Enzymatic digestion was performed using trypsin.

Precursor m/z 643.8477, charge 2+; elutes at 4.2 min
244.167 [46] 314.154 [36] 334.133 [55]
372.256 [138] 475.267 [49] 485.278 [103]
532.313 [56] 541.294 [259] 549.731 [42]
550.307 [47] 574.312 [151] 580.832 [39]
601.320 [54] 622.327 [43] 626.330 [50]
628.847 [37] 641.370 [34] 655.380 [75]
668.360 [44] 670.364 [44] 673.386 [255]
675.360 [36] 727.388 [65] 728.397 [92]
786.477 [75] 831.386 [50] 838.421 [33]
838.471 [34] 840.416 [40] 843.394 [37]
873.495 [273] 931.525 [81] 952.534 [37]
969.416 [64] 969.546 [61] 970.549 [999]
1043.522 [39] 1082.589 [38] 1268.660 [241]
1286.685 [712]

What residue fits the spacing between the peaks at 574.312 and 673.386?
The observed gap, 99.074, agrees with the residue mass of valine (V), 99.068.

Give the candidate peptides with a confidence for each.
1) STQPSLVSDKPK - 99%

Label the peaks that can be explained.
y2 = 244.167 | y3 = 372.256 | y10-NH3++ = 541.294 | y5 = 574.312 | y6-H2O = 655.380 | y6 = 673.386 | y7 = 786.477 | y8 = 873.495 | y9-H2O = 952.534 | y9 = 970.549 | b10 = 1043.522 | precursor = 1286.685

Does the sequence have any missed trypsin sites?
Zero missed sites.

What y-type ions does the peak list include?
y2, y3, y5, y6, y7, y8 and y9.